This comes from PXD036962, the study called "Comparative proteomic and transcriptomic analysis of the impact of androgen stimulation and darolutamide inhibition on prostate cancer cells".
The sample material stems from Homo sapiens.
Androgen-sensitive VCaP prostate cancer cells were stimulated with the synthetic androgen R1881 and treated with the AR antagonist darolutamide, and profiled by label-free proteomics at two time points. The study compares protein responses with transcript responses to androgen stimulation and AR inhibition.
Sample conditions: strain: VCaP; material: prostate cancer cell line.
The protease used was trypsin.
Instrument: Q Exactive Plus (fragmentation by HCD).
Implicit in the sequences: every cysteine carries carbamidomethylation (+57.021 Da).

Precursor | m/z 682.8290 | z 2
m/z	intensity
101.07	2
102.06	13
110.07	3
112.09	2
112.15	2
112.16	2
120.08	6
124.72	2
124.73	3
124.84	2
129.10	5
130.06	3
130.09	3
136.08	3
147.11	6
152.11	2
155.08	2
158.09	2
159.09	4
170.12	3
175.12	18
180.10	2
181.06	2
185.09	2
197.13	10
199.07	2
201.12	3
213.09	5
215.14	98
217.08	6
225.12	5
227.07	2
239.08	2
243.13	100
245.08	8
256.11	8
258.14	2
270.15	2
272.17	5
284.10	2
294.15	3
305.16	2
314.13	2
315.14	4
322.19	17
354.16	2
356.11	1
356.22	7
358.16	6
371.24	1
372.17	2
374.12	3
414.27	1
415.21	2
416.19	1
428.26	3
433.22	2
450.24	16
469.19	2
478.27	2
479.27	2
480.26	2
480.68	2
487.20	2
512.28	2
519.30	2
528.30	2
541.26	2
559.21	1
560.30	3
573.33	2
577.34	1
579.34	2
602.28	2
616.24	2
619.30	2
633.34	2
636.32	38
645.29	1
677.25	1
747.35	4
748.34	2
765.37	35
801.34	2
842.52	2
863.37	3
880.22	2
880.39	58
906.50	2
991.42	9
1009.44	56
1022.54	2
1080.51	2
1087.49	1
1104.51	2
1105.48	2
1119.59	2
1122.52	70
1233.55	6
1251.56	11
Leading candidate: LELEDEWQFR - almost certain, 99%
Modified residues: none; Molecular formula: C62H89N15O20; Theoretical neutral mass: 1363.6408 Da; Mass error: +1.9 ppm; Backbone bonds with an ion: 9 of 9; Observed mass: 1363.643 Da
Marked peaks: 243.13 b2, 215.14 a2, 1122.52 y8, 880.39 y6, 1009.44 y7, 636.32 y4, 765.37 y5, 175.12 y1, 322.19 y2, 450.24 y3, 102.06 imm. E, 1251.56 y9, 991.42 y7-H2O, 245.08 int(ED), 356.22 b3, 217.08 int(ED-CO), 358.16 int(LED), 120.08 imm. F, 1233.55 y9-H2O, 225.12 b2-H2O, 159.09 imm. W, 747.35 y5-H2O, 374.12 int(EDE), 863.37 y6-NH3, 354.16 int(ELE-H2O), 1105.48 y8-NH3, 433.22 y3-NH3, 487.20 int(ELED), 158.09 y1-NH3, 748.34 y5-NH3, 1104.51 y8-H2O, 372.17 int(ELE), 305.16 y2-NH3, 112.09 imm. R-NH3, 227.07 int(ED-H2O), 101.07 imm. Q, 619.30 y4-NH3, 559.21 int(DEWQ), 356.11 int(EDE-H2O)